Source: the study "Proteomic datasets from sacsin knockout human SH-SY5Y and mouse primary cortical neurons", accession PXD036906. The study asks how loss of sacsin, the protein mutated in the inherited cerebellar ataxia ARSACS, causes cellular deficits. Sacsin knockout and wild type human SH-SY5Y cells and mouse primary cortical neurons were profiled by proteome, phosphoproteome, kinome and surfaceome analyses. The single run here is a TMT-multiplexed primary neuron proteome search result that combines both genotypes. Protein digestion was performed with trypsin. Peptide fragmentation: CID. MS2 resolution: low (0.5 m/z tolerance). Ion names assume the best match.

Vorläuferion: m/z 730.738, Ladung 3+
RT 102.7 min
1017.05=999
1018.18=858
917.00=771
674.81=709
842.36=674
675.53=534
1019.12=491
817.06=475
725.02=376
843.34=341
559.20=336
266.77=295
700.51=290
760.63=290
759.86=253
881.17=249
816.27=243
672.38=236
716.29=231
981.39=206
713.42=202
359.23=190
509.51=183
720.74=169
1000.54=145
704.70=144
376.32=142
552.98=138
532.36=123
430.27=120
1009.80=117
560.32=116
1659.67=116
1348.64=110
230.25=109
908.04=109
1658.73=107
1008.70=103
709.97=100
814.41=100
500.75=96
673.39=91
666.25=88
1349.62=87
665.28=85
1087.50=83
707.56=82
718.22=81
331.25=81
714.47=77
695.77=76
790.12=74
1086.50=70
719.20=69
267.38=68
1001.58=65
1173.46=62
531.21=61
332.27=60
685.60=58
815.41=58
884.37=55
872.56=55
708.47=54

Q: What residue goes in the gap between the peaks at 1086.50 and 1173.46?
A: The difference is 86.96, which corresponds to serine (S), residue mass 87.03.

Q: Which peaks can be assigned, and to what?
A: y1 +K(tmt) = 376.32 | y2 +R = 532.36 | y2++ = 266.77 | y6++ = 509.51 | y7++ +S = 552.98 | y9 +PF = 1348.64 | y9++ = 674.81 | y11++ +GL = 759.86 | y12++ +L = 816.27 | y13++ +E = 881.17 | y14++ +A = 917.00 | b1 +(tmt)-E = 359.23 | b2 +A = 430.27 | b3 +E = 559.20 | b4 +L = 672.38 | b6 +GL = 842.36 | b8 +PF = 1086.50 | b9 +S = 1173.46 | b13 = 1658.73 | b14++ +R = 908.04 | y6-NH3 = 1000.54 | y7-NH3 = 1087.50 | a1 = 331.25 | a3 = 531.21 | a6 = 814.41 | precursor-H2O+++ = 725.02 | b3 M+1 = 560.32 | b4 M+1 = 673.39 | b6 M+1 = 843.34 | y6-NH3 M+1 = 1001.58 | y9 M+1 = 1349.62 | b13 M+1 = 1659.67

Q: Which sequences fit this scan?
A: (tmt)-EAELGLPFSPLC(cam)DRK(tmt) - almost certain

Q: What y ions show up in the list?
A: y1, y2, y6, y7, y9, y11, y12, y13 and y14.

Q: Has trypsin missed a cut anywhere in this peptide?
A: Cleavage did not occur after R14; the total is 1.

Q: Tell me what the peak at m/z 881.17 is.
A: The peak at m/z 881.17 is y13++: the last 13 residues (ELGLPFSPLCDRK), charge 2+.

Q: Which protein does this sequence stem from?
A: Dual specificity calcium/calmodulin-dependent 3',5'-cyclic nucleotide phosphodiesterase 1A (Pde1a, Q61481), residues 395 to 409 (shared; other genes: 1).